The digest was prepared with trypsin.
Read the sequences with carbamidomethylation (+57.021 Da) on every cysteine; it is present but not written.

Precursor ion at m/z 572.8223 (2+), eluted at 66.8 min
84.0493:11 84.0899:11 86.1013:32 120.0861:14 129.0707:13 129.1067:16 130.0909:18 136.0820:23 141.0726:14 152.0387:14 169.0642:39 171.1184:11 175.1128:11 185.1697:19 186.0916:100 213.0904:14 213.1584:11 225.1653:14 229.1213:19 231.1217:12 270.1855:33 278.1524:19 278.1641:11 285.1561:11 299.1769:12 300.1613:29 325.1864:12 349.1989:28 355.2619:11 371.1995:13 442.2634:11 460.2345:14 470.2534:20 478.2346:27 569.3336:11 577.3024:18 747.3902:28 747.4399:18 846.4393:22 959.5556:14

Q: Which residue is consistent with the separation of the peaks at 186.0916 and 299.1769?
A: Measured gap 113.0853 versus residue mass 113.0841: a match to leucine or isoleucine (L/I).

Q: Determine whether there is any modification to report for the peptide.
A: No, none.

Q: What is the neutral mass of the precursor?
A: A neutral mass of 1143.630 Da follows from (m/z − 1.00728) × 2.

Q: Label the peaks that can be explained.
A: 278.1524 is y2, 349.1989 is y3, 478.2346 is y4, 577.3024 is y5, 747.3902 is y7, 959.5556 is y9, 186.0916 is b2, 299.1769 is b3, 130.0909 is y1-NH3, 460.2345 is y4-H2O, 169.0642 is b2-NH3, 213.1584 is internal IV, 229.1213 is internal VE, 270.1855 is internal IVG, 300.1613 is internal VEA

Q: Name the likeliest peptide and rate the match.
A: {"GQIVGIVEAMK": 0.99}

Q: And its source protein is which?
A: Biotin carboxyl carrier protein of acetyl-CoA carboxylase (AA973_04810, A0A1A9H927, Helicobacter pylori), residues 115 to 125 (not unique: other genes encoding it, 3).

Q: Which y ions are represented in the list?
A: y2, y3, y4, y5, y7 and y9.

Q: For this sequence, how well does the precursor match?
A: The m/z calculates to 572.8234, so the error is -1.9 ppm.

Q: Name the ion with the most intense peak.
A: m/z 186.0916 represents b2, namely the first 2 residues (GQ), charge 1+.